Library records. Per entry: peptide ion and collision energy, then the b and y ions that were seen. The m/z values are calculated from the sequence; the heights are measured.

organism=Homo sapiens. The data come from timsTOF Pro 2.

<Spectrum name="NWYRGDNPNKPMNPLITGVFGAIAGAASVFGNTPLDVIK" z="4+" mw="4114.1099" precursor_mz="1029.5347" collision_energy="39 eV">
<data>
<p mz="474.292" I="50" ann="y4"/>
<p mz="684.429" I="78" ann="y6"/>
<p mz="744.906" I="76" ann="y15^2"/>
<p mz="956.541" I="100" ann="y9"/>
<p mz="1035.005" I="50" ann="b18^2"/>
<p mz="1084.539" I="80" ann="b19^2"/>
<p mz="1103.609" I="100" ann="y10"/>
<p mz="1202.678" I="70" ann="y11"/>
<p mz="1222.102" I="91" ann="b22^2"/>
<p mz="1264.710" I="52" ann="y26^2"/>
<p mz="1289.710" I="67" ann="y12"/>
<p mz="1457.227" I="24" ann="b28^2"/>
<p mz="1506.761" I="46" ann="b29^2"/>
</data>
</Spectrum>

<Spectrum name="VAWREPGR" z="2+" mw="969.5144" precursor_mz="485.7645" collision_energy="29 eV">
<data>
<p mz="232.140" I="43" ann="y2"/>
<p mz="329.193" I="71" ann="y3"/>
<p mz="357.192" I="100" ann="b3"/>
<p mz="458.236" I="77" ann="y4"/>
<p mz="513.293" I="43" ann="b4"/>
<p mz="614.337" I="46" ann="y5"/>
<p mz="642.336" I="23" ann="b5"/>
<p mz="739.389" I="10" ann="b6"/>
<p mz="800.416" I="43" ann="y6"/>
</data>
</Spectrum>

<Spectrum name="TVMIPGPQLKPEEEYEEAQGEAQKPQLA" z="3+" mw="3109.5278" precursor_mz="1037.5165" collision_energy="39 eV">
<data>
<p mz="332.164" I="99" ann="b3"/>
<p mz="428.250" I="83" ann="y4"/>
<p mz="445.248" I="65" ann="b4"/>
<p mz="535.285" I="91" ann="y10^2"/>
<p mz="542.301" I="11" ann="b5"/>
<p mz="556.345" I="60" ann="y5"/>
<p mz="599.322" I="29" ann="b6"/>
<p mz="684.404" I="57" ann="y6"/>
<p mz="755.441" I="23" ann="y7"/>
<p mz="884.484" I="58" ann="y8"/>
<p mz="937.518" I="26" ann="b9"/>
<p mz="941.505" I="43" ann="y9"/>
<p mz="985.974" I="26" ann="b17^2"/>
<p mz="1021.493" I="100" ann="b18^2"/>
<p mz="1069.564" I="44" ann="y10"/>
<p mz="1085.522" I="21" ann="b19^2"/>
<p mz="1087.516" I="10" ann="y19^2"/>
<p mz="1140.601" I="46" ann="y11"/>
<p mz="1178.554" I="29" ann="b21^2"/>
<p mz="1214.073" I="23" ann="b22^2"/>
<p mz="1269.643" I="35" ann="y12"/>
<p mz="1278.102" I="26" ann="b23^2"/>
<p mz="1285.125" I="72" ann="y23^2"/>
<p mz="1333.651" I="68" ann="y24^2"/>
<p mz="1342.150" I="21" ann="b24^2"/>
<p mz="1390.676" I="28" ann="b25^2"/>
<p mz="1398.686" I="50" ann="y13"/>
<p mz="1454.705" I="22" ann="b26^2"/>
<p mz="1455.713" I="24" ann="y26^2"/>
</data>
</Spectrum>

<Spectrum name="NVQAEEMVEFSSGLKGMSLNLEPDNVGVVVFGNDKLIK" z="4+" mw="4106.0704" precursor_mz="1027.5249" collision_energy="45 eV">
<data>
<p mz="342.177" I="80" ann="b3"/>
<p mz="413.214" I="18" ann="b4"/>
<p mz="542.257" I="57" ann="b5"/>
<p mz="566.840" I="77" ann="y10^2"/>
<p mz="644.885" I="63" ann="y12^2"/>
<p mz="671.299" I="17" ann="b6"/>
<p mz="751.440" I="15" ann="y14^2"/>
<p mz="787.467" I="38" ann="y7"/>
<p mz="857.480" I="100" ann="y16^2"/>
<p mz="901.408" I="15" ann="b8"/>
<p mz="922.002" I="17" ann="y17^2"/>
<p mz="934.536" I="34" ann="y8"/>
<p mz="1019.485" I="42" ann="b19^2"/>
<p mz="1030.451" I="15" ann="b9"/>
<p mz="1033.604" I="52" ann="y9"/>
<p mz="1092.107" I="45" ann="y20^2"/>
<p mz="1132.672" I="63" ann="y10"/>
<p mz="1135.623" I="17" ann="y21^2"/>
<p mz="1197.569" I="46" ann="b22^2"/>
<p mz="1201.143" I="31" ann="y22^2"/>
<p mz="1229.654" I="20" ann="y23^2"/>
<p mz="1288.762" I="52" ann="y12"/>
<p mz="1539.321" I="15" ann="y29^2"/>
<p mz="1616.901" I="31" ann="y15"/>
</data>
</Spectrum>

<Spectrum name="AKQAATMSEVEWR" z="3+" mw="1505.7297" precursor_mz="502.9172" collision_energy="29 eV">
<data>
<p mz="286.164" I="27" ann="b6^2"/>
<p mz="328.198" I="29" ann="b3"/>
<p mz="361.198" I="100" ann="y2"/>
<p mz="399.235" I="37" ann="b4"/>
<p mz="470.272" I="39" ann="b5"/>
<p mz="490.241" I="44" ann="y3"/>
<p mz="509.255" I="8" ann="b10^2"/>
<p mz="571.320" I="31" ann="b6"/>
<p mz="589.309" I="80" ann="y4"/>
<p mz="702.360" I="10" ann="b7"/>
<p mz="718.352" I="48" ann="y5"/>
<p mz="718.354" I="23" ann="y12^2"/>
<p mz="789.392" I="31" ann="b8"/>
<p mz="805.384" I="16" ann="y6"/>
<p mz="918.435" I="23" ann="b9"/>
<p mz="936.424" I="9" ann="y7"/>
<p mz="1037.472" I="31" ann="y8"/>
</data>
</Spectrum>

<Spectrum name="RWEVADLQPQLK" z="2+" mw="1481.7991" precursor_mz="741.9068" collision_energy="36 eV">
<data>
<p mz="485.308" I="98" ann="y4"/>
<p mz="571.299" I="12" ann="b4"/>
<p mz="642.336" I="25" ann="b5"/>
<p mz="726.451" I="59" ann="y6"/>
<p mz="757.363" I="100" ann="b6"/>
<p mz="870.447" I="27" ann="b7"/>
<p mz="998.505" I="51" ann="b8"/>
<p mz="1140.626" I="12" ann="y10"/>
<p mz="1223.617" I="11" ann="b10"/>
<p mz="1336.701" I="47" ann="b11"/>
</data>
</Spectrum>

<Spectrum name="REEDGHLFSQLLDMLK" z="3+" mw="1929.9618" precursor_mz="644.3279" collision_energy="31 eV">
<data>
<p mz="362.654" I="100" ann="b6^2"/>
<p mz="391.237" I="31" ann="y3"/>
<p mz="415.194" I="21" ann="b3"/>
<p mz="419.196" I="36" ann="b7^2"/>
<p mz="492.730" I="89" ann="b8^2"/>
<p mz="530.221" I="10" ann="b4"/>
<p mz="536.246" I="49" ann="b9^2"/>
<p mz="587.242" I="22" ann="b5"/>
<p mz="600.276" I="31" ann="b10^2"/>
<p mz="619.348" I="31" ann="y5"/>
<p mz="724.301" I="32" ann="b6"/>
<p mz="770.873" I="50" ann="b13^2"/>
<p mz="860.491" I="27" ann="y7"/>
<p mz="947.523" I="72" ann="y8"/>
<p mz="1094.591" I="24" ann="y9"/>
</data>
</Spectrum>

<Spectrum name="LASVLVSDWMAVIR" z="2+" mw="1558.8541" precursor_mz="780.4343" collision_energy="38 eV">
<data>
<p mz="272.160" I="100" ann="b3"/>
<p mz="288.203" I="36" ann="y2"/>
<p mz="371.229" I="19" ann="b4"/>
<p mz="387.271" I="37" ann="y3"/>
<p mz="458.309" I="17" ann="y4"/>
<p mz="484.313" I="75" ann="b5"/>
<p mz="583.381" I="51" ann="b6"/>
<p mz="589.349" I="54" ann="y5"/>
<p mz="775.428" I="76" ann="y6"/>
<p mz="785.440" I="47" ann="b8"/>
<p mz="890.455" I="34" ann="y7"/>
<p mz="977.487" I="93" ann="y8"/>
<p mz="1076.556" I="98" ann="y9"/>
<p mz="1102.560" I="17" ann="b10"/>
<p mz="1189.640" I="92" ann="y10"/>
<p mz="1288.708" I="42" ann="y11"/>
<p mz="1375.740" I="41" ann="y12"/>
</data>
</Spectrum>

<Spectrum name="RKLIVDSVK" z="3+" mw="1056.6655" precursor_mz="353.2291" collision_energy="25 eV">
<data>
<p mz="285.203" I="37" ann="b2"/>
<p mz="387.242" I="33" ann="y7^2"/>
<p mz="398.287" I="100" ann="b3"/>
<p mz="511.371" I="79" ann="b4"/>
<p mz="547.309" I="95" ann="y5"/>
<p mz="660.393" I="52" ann="y6"/>
</data>
</Spectrum>

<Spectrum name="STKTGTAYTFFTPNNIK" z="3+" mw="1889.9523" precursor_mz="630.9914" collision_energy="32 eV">
<data>
<p mz="293.171" I="41" ann="y5^2"/>
<p mz="324.172" I="22" ann="b7^2"/>
<p mz="374.240" I="58" ann="y3"/>
<p mz="418.230" I="14" ann="b4"/>
<p mz="475.251" I="25" ann="b5"/>
<p mz="488.283" I="9" ann="y4"/>
<p mz="585.336" I="79" ann="y5"/>
<p mz="647.336" I="10" ann="b7"/>
<p mz="686.383" I="100" ann="y6"/>
<p mz="702.346" I="26" ann="b13^2"/>
<p mz="810.399" I="32" ann="b8"/>
<p mz="833.452" I="67" ann="y7"/>
<p mz="851.944" I="58" ann="y15^2"/>
<p mz="911.447" I="64" ann="b9"/>
<p mz="980.520" I="26" ann="y8"/>
<p mz="1081.568" I="46" ann="y9"/>
<p mz="1244.631" I="18" ann="y10"/>
</data>
</Spectrum>

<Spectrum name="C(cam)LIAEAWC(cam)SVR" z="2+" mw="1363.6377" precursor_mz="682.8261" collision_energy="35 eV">
<data>
<p mz="274.122" I="47" ann="b2"/>
<p mz="361.219" I="100" ann="y3"/>
<p mz="387.206" I="24" ann="b3"/>
<p mz="458.243" I="9" ann="b4"/>
<p mz="521.250" I="23" ann="y4"/>
<p mz="587.286" I="9" ann="b5"/>
<p mz="658.323" I="25" ann="b6"/>
<p mz="707.329" I="49" ann="y5"/>
<p mz="778.366" I="75" ann="y6"/>
<p mz="907.409" I="41" ann="y7"/>
<p mz="978.446" I="30" ann="y8"/>
<p mz="1091.530" I="44" ann="y9"/>
</data>
</Spectrum>